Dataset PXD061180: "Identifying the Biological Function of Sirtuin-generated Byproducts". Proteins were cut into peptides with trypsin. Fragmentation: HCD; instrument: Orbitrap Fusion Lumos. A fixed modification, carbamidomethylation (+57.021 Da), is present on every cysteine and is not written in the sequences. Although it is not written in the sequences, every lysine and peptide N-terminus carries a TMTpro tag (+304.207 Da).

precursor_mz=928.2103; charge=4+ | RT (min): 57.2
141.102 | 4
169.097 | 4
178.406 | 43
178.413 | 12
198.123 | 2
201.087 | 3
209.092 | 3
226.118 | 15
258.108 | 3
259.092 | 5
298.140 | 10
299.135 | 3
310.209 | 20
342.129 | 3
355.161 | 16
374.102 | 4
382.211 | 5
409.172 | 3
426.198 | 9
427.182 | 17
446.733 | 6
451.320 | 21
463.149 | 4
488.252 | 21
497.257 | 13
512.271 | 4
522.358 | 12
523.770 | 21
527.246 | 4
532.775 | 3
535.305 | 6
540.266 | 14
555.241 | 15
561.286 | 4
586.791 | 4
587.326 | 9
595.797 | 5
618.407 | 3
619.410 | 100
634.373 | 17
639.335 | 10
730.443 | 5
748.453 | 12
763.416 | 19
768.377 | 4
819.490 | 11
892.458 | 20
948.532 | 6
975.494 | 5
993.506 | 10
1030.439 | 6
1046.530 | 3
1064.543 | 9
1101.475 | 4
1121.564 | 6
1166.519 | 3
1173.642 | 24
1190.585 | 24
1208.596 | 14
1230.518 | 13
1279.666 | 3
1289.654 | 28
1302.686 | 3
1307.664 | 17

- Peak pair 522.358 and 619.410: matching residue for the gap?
  The residue mass of proline (P) is 97.053, which matches the gap of 97.052.

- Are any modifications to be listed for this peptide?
  Yes. Reportable: oxidation on M18.

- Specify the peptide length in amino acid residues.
  Its length is 29 residues.

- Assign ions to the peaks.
  619.410	y3
1289.654	b10-H2O
1173.642	y8
1190.585	b9-H2O
451.320	y1
892.458	b5
310.209	y3++
763.416	b4
634.373	b3
1307.664	b10
427.182	int. PAEE
355.161	int. EPQ
226.118	int. PQ
555.241	int. PQEAE
540.266	int. PAEEL
1208.596	b9
522.358	y2
748.453	y4
819.490	y5
993.506	b6
639.335	int. PAEELV
298.140	int. PAE
1064.543	b7
426.198	int. AEPQ
587.326	y8++
948.532	y6
535.305	b2
1121.564	b8
730.443	y4-H2O
975.494	b6-H2O
259.092	int. EE
169.097	int. PA
141.102	int. PA-CO
463.149	int. EM(+15.99)DA
258.108	int. QE
201.087	int. AE
1046.530	b7-H2O
1302.686	y9
1279.666	a10
198.123	int. PQ-CO

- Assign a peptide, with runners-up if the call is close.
  TEVEETAGSVPAEELVEM(+15.99)DAEPQEAEPAK
Confidence in the match: 99%
Also possible: none in contention